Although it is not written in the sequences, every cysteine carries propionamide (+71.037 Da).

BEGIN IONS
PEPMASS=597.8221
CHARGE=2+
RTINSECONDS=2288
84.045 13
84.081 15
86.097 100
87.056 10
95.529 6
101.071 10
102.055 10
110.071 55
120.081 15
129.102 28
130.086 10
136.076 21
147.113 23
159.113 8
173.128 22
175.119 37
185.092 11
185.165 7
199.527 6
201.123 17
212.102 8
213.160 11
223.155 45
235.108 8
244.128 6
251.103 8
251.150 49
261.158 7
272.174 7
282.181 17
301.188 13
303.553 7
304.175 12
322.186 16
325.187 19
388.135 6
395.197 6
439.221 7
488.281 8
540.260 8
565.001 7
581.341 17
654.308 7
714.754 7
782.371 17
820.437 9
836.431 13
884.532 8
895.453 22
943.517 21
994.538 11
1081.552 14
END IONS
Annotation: 147.113 y1 +K | 439.221 y3 +YE | 540.260 y4 +T | 654.308 y5 +N | 782.371 y6 +Q | 895.453 y7 +L | 1081.552 y9 +SV | 201.123 b2 +IS | 129.102 y1-18 | 130.086 y1-17 | 282.181 b3-18 | 173.128 a2 | 84.045 immonium E-18 | 84.081 immonium K-17 | 86.097 immonium L/I | 87.056 immonium N | 101.071 immonium Q | 102.055 immonium E | 136.076 immonium Y
Top hit: ISVLQNTYEK
Confidence: secure
Elemental formula: C53H87N13O18; Calculated monoisotopic mass: 1193.6292 Da; Explained intensity: 44%; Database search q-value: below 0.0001; Protein: Early endosome antigen 1 (EEA1, A0AAA9T7M1); Residues: 1069-1078; Species: Bos taurus; Order taken from the database: Y8-E9
Probable second peptide in the scan: HLAAALENLNK [z=2] - 251.150 b2 | 261.158 y2 | 322.186 b3 | 488.281 y4 | 820.437 b8 | 943.517 y9

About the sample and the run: Sample source (organism): Bos taurus. Sample details: strain: German Holstein; material: kidney cortex and medulla; medium: total mixed ration, 15% crude protein. The peptides come from proteins digested with trypsin. Run on Q Exactive HF.